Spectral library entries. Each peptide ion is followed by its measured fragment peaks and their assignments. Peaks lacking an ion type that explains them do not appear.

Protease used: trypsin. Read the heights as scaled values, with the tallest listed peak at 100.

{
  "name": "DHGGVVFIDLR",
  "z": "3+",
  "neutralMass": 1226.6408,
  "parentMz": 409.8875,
  "ms2": [[86.096,67,"immonium L/I"],[88.039,2,"a1"],[110.071,7,"immonium H"],[120.081,100,"immonium F"],[158.093,4,"y1-NH3"],[175.119,14,"y1"],[195.088,1,"int. HG"],[201.123,4,"int. ID-CO"],[225.100,1,"a2"],[229.117,4,"int. ID"],[253.093,17,"b2"],[271.177,2,"y2-NH3"],[288.203,68,"y2"],[310.114,4,"b3"],[349.127,2,"b4-H2O"],[367.135,17,"b4"],[376.185,1,"int. FID"],[403.229,19,"y3"],[438.209,11,"a5"],[448.191,2,"b5-H2O"],[466.204,34,"b5"],[516.314,14,"y4"],[537.277,2,"a6"],[547.260,2,"b6-H2O"],[565.274,16,"b6"],[663.382,10,"y5"],[712.339,2,"b7"]]
}
Estimated confidence: near certain, 99%

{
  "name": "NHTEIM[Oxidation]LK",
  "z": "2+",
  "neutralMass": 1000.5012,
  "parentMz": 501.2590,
  "ms2": [[74.060,88,"immonium T"],[84.044,7,"immonium E-H2O"],[84.081,53,"immonium K-NH3"],[86.097,92,"immonium L/I"],[87.055,6,"a1"],[102.055,5,"immonium E"],[110.072,36,"immonium H"],[129.102,77,"y1-H2O"],[130.086,55,"y1-NH3"],[147.113,100,"y1"],[235.083,50,"b2-NH3"],[252.109,64,"b2"],[260.196,30,"y2"],[336.130,5,"b3-NH3"],[407.232,5,"y3"],[412.236,6,"y7-CH4SO^2+"],[435.232,16,"y7-H2O^2+"],[444.238,16,"y7^2+"],[469.258,5,"precursor-CH4SO^2+"],[482.204,6,"b4"],[492.745,16,"precursor-NH3^2+"],[595.283,6,"b5"],[686.406,22,"y6-CH4SO"],[750.400,22,"y6"]]
}
Estimated confidence: near certain, 99%